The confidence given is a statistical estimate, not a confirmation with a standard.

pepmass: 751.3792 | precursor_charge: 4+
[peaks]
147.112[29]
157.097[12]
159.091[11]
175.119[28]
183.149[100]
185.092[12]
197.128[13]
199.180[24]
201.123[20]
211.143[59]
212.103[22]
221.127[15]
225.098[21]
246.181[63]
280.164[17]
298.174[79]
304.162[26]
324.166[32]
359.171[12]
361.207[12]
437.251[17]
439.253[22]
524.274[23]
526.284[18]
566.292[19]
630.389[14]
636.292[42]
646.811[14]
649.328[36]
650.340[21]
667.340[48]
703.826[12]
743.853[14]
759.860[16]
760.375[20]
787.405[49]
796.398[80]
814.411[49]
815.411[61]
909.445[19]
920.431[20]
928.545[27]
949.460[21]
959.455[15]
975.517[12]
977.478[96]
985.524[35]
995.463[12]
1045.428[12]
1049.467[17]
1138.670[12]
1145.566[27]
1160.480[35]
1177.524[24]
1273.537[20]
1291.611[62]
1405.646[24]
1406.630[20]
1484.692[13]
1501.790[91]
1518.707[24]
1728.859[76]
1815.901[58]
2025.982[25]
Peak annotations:
147.11: y1
246.18: y2
361.21: y3
524.27: y4
920.43: y7
1049.47: y8
1177.52: y9
1405.65: y11
1518.71: y12
759.86: y12++
1728.86: y14
1815.90: y15
225.10: b2
324.17: b3
437.25: b4
566.29: b5
667.34: b6
814.41: b7
977.48: b8
649.33: b6-H2O
796.40: b7-H2O
959.46: b8-H2O
157.10: internal SP-CO
183.15: internal PI-CO
185.09: internal SP
201.12: internal IS
211.14: internal PI
280.16: internal PIS-H2O
298.17: internal PIS
439.25: internal PIID
Best match: SHVLETFYPISPIIDLQEC[+57.0215]HVYDVK
Probability correct: 0.99
Formula: C138H208N32O41S; Calculated mass: 3001.4895 Da; Precursor mass error: -0.6 ppm; Explained intensity: 57%; Cleavages seen: 18 of 24; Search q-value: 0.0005; Order not fixed by the main ion series: S1-H2, P9-I10, P12-I13, D15-L16, C19-V21

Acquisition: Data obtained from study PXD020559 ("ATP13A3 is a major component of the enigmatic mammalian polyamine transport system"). Organism: Cricetulus griseus. The sample: strain: CHO cells; material: cells; extract: membrane fraction. Protease used: trypsin. The instrument in this experiment was Q Exactive HF. Where isotope peaks gave a fragment's charge, it was converted to its singly charged m/z.